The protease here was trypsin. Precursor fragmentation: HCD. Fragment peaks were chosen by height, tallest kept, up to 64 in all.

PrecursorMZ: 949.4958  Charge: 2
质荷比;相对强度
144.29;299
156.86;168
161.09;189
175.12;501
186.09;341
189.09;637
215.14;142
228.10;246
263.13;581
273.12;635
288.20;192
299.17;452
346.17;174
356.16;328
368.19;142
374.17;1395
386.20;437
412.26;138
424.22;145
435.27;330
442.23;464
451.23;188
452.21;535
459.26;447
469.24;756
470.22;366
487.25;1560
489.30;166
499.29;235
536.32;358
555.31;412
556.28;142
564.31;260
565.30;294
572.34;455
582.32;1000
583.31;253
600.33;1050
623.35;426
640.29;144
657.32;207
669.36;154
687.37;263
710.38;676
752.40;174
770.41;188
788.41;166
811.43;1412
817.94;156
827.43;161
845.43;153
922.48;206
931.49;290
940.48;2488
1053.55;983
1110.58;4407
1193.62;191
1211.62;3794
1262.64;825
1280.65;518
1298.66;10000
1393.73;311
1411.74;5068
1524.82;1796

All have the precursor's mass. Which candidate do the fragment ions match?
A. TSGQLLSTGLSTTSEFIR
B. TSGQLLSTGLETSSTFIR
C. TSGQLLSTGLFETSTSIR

TSGQLLSTGLETSSTFIR, labeled B.

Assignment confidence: confident
Matched peaks:
161.09 → a2
175.12 → y1
186.09 → internal GQ
189.09 → b2
228.10 → b3-H2O
273.12 → internal SGQ
288.20 → y2
299.17 → internal GQL
346.17 → a4
356.16 → b4-H2O
374.17 → b4
386.20 → internal SGQL
412.26 → internal GQLL
435.27 → y3
459.26 → a5
469.24 → b5-H2O
470.22 → b5-NH3
487.25 → b5
536.32 → y4
572.34 → a6
582.32 → b6-H2O
583.31 → b6-NH3
600.33 → b6
623.35 → y5
669.36 → b7-H2O
687.37 → b7
710.38 → y6
770.41 → b8-H2O
788.41 → b8
811.43 → y7
817.94 → y15-H2O^2
827.43 → b9-H2O
845.43 → b9
940.48 → y8
1053.55 → y9
1110.58 → y10
1193.62 → y11-H2O
1211.62 → y11
1280.65 → y12-H2O
1298.66 → y12
1393.73 → y13-H2O
1411.74 → y13
1524.82 → y14